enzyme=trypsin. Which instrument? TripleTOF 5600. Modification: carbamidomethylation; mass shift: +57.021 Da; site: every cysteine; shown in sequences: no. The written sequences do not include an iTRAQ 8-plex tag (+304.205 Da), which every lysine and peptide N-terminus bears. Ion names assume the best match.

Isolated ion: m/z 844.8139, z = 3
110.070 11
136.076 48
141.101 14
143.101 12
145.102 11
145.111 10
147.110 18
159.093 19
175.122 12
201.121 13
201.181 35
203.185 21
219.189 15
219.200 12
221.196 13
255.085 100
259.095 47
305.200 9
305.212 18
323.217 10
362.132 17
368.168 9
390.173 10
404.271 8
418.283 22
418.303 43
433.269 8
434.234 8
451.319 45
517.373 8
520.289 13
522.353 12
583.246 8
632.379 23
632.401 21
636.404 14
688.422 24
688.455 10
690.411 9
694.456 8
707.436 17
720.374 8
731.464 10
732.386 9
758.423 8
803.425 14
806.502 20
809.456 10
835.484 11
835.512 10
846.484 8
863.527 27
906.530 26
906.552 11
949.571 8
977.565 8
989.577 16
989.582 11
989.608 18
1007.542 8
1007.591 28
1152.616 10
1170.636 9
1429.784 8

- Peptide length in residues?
  19 residues in total.

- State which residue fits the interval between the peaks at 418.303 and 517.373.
  A difference of 99.070 is observed; it matches valine (V), residue mass 99.068.

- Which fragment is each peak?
  136.076 -> Y immonium, 305.212 -> cleaved tag, 418.303 -> b1, 451.319 -> y1, 517.373 -> b2, 522.353 -> y2, 636.404 -> y3, 688.422 -> b4, 690.411 -> y4-NH3, 707.436 -> y4, 806.502 -> y5, 835.484 -> b5, 846.484 -> y6-NH3, 863.527 -> y6, 906.530 -> b6, 989.577 -> b7-H2O, 1007.591 -> b7, 1152.616 -> b8-H2O, 1170.636 -> b8

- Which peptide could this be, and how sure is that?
  IVGNFATYESAVLGVANAK
Probability correct: 99%

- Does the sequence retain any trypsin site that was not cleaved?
  None present.

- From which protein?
  Saccharopine dehydrogenase NADP binding domain-containing protein (Ahy_A04g017594, A0A445DBJ9), residues 189 to 207.

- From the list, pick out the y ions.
  y1, y2, y3, y4, y5 and y6.

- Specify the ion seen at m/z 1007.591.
  The signal at m/z 1007.591 is annotated b7: the first 7 residues (IVGNFAT), charge 1+.